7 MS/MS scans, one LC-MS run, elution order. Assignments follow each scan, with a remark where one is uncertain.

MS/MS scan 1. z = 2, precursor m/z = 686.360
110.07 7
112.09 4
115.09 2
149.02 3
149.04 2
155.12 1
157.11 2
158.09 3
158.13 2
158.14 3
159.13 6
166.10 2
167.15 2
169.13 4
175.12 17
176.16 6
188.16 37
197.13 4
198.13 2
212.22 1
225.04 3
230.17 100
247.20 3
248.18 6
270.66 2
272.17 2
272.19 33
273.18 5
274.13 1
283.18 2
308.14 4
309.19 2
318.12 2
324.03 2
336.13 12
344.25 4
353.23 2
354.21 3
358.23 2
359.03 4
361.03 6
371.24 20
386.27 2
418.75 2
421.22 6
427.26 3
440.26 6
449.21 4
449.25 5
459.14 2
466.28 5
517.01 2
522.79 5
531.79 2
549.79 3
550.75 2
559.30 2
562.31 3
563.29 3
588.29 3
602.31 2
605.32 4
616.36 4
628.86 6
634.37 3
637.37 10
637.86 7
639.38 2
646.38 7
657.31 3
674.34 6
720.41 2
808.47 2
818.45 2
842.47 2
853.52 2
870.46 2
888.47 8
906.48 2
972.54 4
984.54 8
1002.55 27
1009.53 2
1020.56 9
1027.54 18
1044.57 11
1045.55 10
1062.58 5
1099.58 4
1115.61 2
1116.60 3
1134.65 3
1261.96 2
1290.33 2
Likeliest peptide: (+229.16)-RS(+79.97)PSPAPPPR selected as M+1
Estimated confidence: 0.75
Other possibilities: (+229.16)-RSPS(+79.97)PAPPPR selected as M+1, probability 0.05; another sequence or form, probability 0.20
The site of the modification is ambiguous.
Peak assignments under the best match: 112.09: immonium R-NH3, 157.11: y1-H2O, 158.09: y1-NH3, 175.12: y1, 230.17: whole tag, 272.17: y2, 386.27: b1, 449.25: y4-NH3, 466.28: y4, 634.37: y6, 639.38: b4-H3PO4, 818.45: y8

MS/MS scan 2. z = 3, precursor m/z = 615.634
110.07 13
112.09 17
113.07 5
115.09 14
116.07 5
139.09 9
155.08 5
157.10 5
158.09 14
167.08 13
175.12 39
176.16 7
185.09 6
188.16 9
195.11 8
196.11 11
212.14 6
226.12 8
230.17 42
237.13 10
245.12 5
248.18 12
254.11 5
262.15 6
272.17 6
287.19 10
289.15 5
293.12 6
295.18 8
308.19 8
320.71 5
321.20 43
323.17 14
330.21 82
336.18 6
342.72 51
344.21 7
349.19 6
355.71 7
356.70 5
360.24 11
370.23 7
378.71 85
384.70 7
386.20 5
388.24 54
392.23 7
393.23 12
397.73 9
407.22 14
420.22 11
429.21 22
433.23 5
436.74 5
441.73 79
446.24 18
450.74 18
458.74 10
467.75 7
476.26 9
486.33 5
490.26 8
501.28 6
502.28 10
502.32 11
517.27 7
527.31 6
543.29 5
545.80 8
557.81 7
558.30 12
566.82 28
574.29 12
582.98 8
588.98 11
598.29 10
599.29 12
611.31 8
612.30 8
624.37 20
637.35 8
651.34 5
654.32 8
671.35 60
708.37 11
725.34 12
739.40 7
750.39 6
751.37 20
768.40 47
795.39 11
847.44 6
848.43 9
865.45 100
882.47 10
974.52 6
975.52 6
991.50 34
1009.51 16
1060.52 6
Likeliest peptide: (+229.16)-GTPRN(+0.98)GS(+79.97)PPPGAPSSR
Estimated confidence: 0.90
Other possibilities: nothing close
Theoretical neutral mass: 1843.8781 Da | Protein match: TSC22 domain family protein 4 (TSC22D4, Q9Y3Q8)
Peak assignments: 112.09: immonium R-NH3, 155.08: internal PG, 157.10: internal PS-CO, 158.09: y1-NH3, 167.08: internal PS-H2O, 175.12: y1, 185.09: internal PS, 195.11: internal PP, 226.12: internal PGA, 230.17: whole tag, 245.12: y2-NH3, 262.15: y2, 287.19: b1, 321.20: b4²⁺, 323.17: internal PPGA, 336.18: y7²⁺, 349.19: internal PPPG, 360.24: a2, 370.23: b2-H2O, 378.71: b5²⁺, 384.70: y8²⁺, 388.24: b2, 407.22: b6²⁺, 420.22: internal PPPGA, 429.21: y4-NH3, 433.23: y9²⁺, 441.73: b7-H3PO4²⁺, 446.24: y4, 490.26: b8-H3PO4²⁺, 517.27: y5, 574.29: y6, 582.98: parent-H3PO4³⁺, 624.37: b4-NH3, 651.34: b12-H3PO4²⁺, 654.32: y7-NH3, 671.35: y7, 739.40: b5-NH3, 750.39: y8-H2O, 751.37: y8-NH3, 768.40: y8, 847.44: y9-H2O, 848.43: y9-NH3, 865.45: y9, 882.47: b7-H3PO4, 991.50: y11-H3PO4

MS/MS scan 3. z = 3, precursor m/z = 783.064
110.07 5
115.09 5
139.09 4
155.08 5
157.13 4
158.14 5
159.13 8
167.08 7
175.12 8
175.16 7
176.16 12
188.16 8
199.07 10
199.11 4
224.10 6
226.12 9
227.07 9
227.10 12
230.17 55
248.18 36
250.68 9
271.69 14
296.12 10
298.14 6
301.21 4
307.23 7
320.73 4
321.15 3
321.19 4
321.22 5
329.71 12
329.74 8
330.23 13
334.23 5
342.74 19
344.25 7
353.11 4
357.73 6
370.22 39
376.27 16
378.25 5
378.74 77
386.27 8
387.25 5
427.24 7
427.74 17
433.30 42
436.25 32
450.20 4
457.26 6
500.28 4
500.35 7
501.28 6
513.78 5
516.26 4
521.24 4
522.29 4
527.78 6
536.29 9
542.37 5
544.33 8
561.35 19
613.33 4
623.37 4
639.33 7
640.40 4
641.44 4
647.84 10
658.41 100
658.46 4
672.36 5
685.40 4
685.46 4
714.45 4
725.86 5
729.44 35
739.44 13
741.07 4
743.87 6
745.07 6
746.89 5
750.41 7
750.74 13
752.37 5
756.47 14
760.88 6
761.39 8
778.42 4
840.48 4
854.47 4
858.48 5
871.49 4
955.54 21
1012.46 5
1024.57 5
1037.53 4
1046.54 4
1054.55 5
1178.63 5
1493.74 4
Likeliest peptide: (+229.16)-RRVN(+0.98)DAEPGS(+79.97)PEAPQGK(+229.16)
Estimated confidence: 0.90
Other possibilities: nothing close
Theoretical neutral mass: 2346.1735 Da | Protein match: ATP-dependent RNA helicase DDX51 (DDX51, Q8N8A6)
Peak assignments: 155.08: internal PG, 199.11: internal EP-CO, 226.12: internal PQ, 227.10: internal EP, 230.17: whole tag, 271.69: b2²⁺, 298.14: internal AEP, 321.19: y4-NH3²⁺, 321.22: b3²⁺, 329.71: y4²⁺, 370.22: b4-NH3²⁺, 376.27: y1, 378.74: b4²⁺, 386.27: b1, 427.24: b5-H2O²⁺, 427.74: b5-NH3²⁺, 433.30: y2, 436.25: b5²⁺, 527.78: b7-NH3²⁺, 536.29: b7²⁺, 542.37: b2, 544.33: y3-NH3, 561.35: y3, 613.33: b9²⁺, 640.40: y4-H2O, 641.44: b3, 647.84: b10-H3PO4²⁺, 658.41: y4, 729.44: y5, 739.44: b4-NH3, 750.41: parent-H3PO4³⁺, 750.74: parent-H3PO4³⁺+i, 756.47: b4, 760.88: b12-H3PO4²⁺, 761.39: b12-H3PO4²⁺+i, 840.48: y6-H2O, 854.47: b5-NH3, 858.48: y6, 871.49: b5, 955.54: y7, 1024.57: y8-H3PO4, 1054.55: b7-NH3, 1178.63: y10-H3PO4, 1493.74: y13-H3PO4

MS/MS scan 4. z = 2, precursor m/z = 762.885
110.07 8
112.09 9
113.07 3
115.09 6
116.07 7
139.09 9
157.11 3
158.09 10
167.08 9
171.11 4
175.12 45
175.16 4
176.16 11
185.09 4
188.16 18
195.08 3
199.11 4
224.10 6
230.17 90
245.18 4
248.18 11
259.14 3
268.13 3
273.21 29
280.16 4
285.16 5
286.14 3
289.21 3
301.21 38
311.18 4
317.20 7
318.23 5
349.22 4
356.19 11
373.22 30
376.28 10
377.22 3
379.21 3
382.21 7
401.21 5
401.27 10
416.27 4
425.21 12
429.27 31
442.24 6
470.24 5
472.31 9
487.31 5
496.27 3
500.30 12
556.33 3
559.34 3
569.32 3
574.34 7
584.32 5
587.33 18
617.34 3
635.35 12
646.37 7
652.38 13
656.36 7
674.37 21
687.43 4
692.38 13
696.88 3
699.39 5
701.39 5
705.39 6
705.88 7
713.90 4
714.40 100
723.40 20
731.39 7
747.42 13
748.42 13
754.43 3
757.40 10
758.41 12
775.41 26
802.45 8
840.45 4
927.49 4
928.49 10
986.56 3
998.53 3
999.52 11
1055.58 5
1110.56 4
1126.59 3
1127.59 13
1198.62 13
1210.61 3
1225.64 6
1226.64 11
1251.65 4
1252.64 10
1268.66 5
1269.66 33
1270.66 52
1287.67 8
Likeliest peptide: (+229.16)-AQASSTPLS(+79.97)PTR
Estimated confidence: 0.99
Other possibilities: nothing close
Theoretical neutral mass: 1523.7548 Da | Protein match: Prelamin-A/C (LMNA, P02545)
Peak assignments: 112.09: immonium R-NH3, 157.11: y1-H2O, 158.09: y1-NH3, 175.12: y1, 230.17: whole tag, 259.14: y2-NH3, 268.13: internal STP-H2O, 273.21: a1, 286.14: internal STP, 301.21: b1, 356.19: y3-NH3, 373.22: y3, 377.22: y7-H3PO4²⁺, 401.27: a2, 429.27: b2, 442.24: y4-H3PO4, 472.31: a3, 500.30: b3, 559.34: a4, 569.32: b4-H2O, 587.33: b4, 646.37: a5, 652.38: y6-H3PO4, 656.36: b5-H2O, 674.37: b5, 713.90: parent-H3PO4²⁺, 747.42: a6, 757.40: b6-H2O, 775.41: b6, 840.45: y8-H3PO4, 927.49: y9-H3PO4, 998.53: y10-H3PO4, 1126.59: y11-H3PO4

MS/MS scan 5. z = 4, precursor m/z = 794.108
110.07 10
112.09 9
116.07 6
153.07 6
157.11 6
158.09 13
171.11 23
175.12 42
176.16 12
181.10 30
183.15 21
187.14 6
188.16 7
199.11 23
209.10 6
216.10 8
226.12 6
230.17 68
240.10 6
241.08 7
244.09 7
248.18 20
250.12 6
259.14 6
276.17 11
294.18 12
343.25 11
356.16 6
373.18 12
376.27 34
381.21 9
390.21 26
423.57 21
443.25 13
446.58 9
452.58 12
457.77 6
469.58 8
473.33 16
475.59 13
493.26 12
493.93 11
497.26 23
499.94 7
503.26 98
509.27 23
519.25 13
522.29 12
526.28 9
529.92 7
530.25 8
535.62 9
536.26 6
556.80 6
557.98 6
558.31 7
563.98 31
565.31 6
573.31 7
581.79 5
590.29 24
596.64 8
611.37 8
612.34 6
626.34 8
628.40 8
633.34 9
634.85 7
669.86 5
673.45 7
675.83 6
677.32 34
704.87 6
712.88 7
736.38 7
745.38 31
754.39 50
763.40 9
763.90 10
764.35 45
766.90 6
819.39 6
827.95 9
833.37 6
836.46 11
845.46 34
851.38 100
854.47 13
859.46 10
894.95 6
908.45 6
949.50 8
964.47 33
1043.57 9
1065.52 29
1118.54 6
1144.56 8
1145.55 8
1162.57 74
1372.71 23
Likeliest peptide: (+229.16)-LREQGTES(+79.97)RSS(+79.97)T(+79.97)PLPTISSSAENTR
Estimated confidence: 0.45
Other possibilities: (+229.16)-LREQGTES(+79.97)RS(+79.97)ST(+79.97)PLPTISSSAENTR, probability 0.30; (+229.16)-LREQGTES(+79.97)RS(+79.97)S(+79.97)TPLPTISSSAENTR, probability 0.10
The site of the modification is ambiguous.
Protein match: Lamina-associated polypeptide 2, isoform alpha (TMPO, P42166)
Peak assignments under the best match: 112.09: immonium R-NH3, 157.11: y1-H2O, 158.09: y1-NH3, 175.12: y1, 230.17: whole tag, 259.14: y2-NH3, 276.17: y2, 343.25: b1, 373.18: y3-NH3, 390.21: y3, 457.77: b6²⁺, 519.25: y4, 522.29: b7²⁺, 556.80: b8-H3PO4²⁺, 581.79: y11²⁺, 590.29: y5, 611.37: b3-NH3, 628.40: b3, 634.85: b9-H3PO4²⁺, 677.32: y6, 764.35: y7, 833.37: y8-H2O, 851.38: y8, 964.47: y9, 1043.57: b7, 1065.52: y10, 1144.56: y11-H2O, 1145.55: y11-NH3, 1162.57: y11, 1372.71: y13

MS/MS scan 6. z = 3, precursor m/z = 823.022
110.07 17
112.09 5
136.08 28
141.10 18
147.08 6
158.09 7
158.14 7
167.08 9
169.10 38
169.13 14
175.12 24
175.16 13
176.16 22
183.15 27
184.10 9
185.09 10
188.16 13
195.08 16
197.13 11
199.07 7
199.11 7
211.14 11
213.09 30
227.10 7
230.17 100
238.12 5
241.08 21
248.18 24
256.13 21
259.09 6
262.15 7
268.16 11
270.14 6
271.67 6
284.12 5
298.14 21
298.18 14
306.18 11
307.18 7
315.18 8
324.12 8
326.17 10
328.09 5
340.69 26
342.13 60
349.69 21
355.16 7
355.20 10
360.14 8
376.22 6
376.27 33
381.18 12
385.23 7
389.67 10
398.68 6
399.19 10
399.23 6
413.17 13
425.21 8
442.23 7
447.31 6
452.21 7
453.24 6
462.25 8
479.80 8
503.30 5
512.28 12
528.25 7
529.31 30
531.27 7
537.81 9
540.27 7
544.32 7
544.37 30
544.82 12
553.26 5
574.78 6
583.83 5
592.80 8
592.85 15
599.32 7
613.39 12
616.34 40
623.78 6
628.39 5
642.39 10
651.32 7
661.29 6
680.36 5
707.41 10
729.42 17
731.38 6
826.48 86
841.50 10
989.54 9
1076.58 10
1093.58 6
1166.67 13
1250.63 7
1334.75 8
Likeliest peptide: (+229.16)-S(+79.97)RSS(+79.97)SVGS(+79.97)SSSYPISPAVSR
Estimated confidence: 0.35
Other possibilities: (+229.16)-SRS(+79.97)S(+79.97)SVGS(+79.97)SSSYPISPAVSR, probability 0.35; another sequence or form, probability 0.30
The site of the modification is ambiguous.
Peak assignments under the best match: 112.09: immonium R-NH3, 136.08: immonium Y, 158.09: y1-NH3, 175.12: y1, 230.17: whole tag, 238.12: internal SPA-H2O, 256.13: internal SPA, 262.15: y2, 268.16: internal PAV, 271.67: b3-H3PO4²⁺, 298.18: internal PIS, 355.16: b4-H3PO4²⁺, 355.20: internal SPAV, 398.68: b5-H3PO4²⁺, 512.28: y5-NH3, 529.31: y5, 599.32: y6-NH3, 616.34: y6, 729.42: y7, 826.48: y8, 989.54: y9, 1076.58: y10, 1250.63: y12

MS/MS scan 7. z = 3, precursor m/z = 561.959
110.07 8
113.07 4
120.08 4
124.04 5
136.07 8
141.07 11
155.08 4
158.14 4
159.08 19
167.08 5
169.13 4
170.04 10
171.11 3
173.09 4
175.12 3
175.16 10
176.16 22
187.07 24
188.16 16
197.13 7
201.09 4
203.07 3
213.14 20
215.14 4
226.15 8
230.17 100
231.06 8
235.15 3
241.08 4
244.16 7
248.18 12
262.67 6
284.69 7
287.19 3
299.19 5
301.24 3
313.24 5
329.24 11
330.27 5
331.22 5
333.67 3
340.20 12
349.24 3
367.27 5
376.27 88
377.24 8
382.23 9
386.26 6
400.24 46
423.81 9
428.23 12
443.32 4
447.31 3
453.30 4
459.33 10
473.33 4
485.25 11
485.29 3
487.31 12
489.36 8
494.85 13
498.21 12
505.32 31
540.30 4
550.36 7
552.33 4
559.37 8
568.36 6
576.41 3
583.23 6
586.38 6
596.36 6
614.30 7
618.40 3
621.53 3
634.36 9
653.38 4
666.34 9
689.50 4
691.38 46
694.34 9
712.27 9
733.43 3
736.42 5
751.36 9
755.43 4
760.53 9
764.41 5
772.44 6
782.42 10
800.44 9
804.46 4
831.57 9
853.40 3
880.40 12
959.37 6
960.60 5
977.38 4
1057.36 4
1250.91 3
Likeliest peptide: (+229.16)-TS(+79.97)PVGEIGEEK(+229.16)
Estimated confidence: 0.99
Other possibilities: nothing close
Theoretical neutral mass: 1682.8534 Da | Protein match: Protein SON (SON, P18583)
Peak assignments: 230.17: whole tag, 244.16: y2-H2O²⁺, 331.22: b1, 376.27: y1, 400.24: b2-H3PO4, 487.31: y2-H2O, 498.21: b2, 505.32: y2, 596.36: b4-H3PO4, 634.36: y3, 653.38: b5-H3PO4, 666.34: a4, 691.38: y4, 694.34: b4, 751.36: b5, 782.42: b6-H3PO4, 804.46: y5, 880.40: b6

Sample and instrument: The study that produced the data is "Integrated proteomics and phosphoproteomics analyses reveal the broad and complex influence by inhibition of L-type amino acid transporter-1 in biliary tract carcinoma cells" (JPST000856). Sample: Homo sapiens. Sample details: strain: KKU-213; material: biliary tract cancer cells; extract: IMAC phosphopeptide enrichment. Digested with trypsin. MS used: Q Exactive.